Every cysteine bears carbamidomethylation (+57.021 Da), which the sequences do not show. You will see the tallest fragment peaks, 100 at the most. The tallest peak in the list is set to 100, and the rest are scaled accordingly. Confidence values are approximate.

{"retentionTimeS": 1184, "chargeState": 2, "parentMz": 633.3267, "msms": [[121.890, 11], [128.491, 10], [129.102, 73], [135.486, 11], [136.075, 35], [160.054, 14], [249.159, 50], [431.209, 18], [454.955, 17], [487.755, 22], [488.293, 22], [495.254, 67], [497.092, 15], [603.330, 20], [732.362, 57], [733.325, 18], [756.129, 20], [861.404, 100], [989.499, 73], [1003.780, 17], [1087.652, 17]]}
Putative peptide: YLKEEDANRK (secure)
Mods: none
Molecular formula: C54H88N16O19
Mass error: -1.8 ppm
Matched intensity: 72%
Taxon: Homo sapiens
Residues whose order the peaks leave open: Y1-L2, E5-D6, A7-K10
Peaks accounted for: 129.102 -> y1-H2O | 136.075 -> Imm-Y | 249.159 -> a2 | 431.209 -> y7++ | 488.293 -> y4 | 495.254 -> y8++ | 732.362 -> y6 | 861.404 -> y7 | 989.499 -> y8

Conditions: Material from Homo sapiens was analysed. Experimental condition: material: retinal pigment epithelium, organelle-enriched fraction; clinical group: early AMD (Minnesota Grading System stage 2). The sample was digested using trypsin. The measurements were made on Orbitrap Fusion Lumos.